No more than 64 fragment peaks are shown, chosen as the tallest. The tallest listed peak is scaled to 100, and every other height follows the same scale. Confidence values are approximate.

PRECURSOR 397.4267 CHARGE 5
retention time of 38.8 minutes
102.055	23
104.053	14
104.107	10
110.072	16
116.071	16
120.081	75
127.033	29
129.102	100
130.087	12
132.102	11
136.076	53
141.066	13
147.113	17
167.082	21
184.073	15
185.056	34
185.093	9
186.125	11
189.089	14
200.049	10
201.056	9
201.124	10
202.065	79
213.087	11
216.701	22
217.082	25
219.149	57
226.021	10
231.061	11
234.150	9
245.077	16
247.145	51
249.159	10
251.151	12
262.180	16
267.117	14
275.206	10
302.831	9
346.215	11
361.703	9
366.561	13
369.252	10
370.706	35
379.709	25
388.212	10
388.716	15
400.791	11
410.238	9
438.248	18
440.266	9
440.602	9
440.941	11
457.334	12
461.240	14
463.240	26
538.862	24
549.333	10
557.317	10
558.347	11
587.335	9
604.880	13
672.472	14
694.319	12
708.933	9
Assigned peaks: 147.11 is y1, 275.21 is y2, 672.47 is y6, 400.79 is y7++, 457.33 is y8++, 538.86 is y9++, 247.15 is b2, 346.22 is b3, 461.24 is b4, 129.10 is y1-H2O, 130.09 is y1-NH3, 219.15 is a2, 102.06 is imm(E), 104.05 is imm(M), 120.08 is imm(F), 136.08 is imm(Y)
Proposed sequence: FVVDADEMYLKGKLVKK
Conf.: very strong, 99%
Modified residues: none
Chemical formula: C92H151N21O25S
Calculated mass: 1982.0911 Da
Matched intensity: 40%
Cleavages seen: 9 of 16

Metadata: This one is from Siniperca chuatsi. Sample conditions: material: fermented fish (Chouguiyu); treatment: spontaneous fermentation; time: 8 days fermentation; extract: peptide extract (0.01 M HCl, ethanol deproteinised). Digestion protocol: none (no protease). MS2 spectra: HCD, acquired on Q Exactive HF.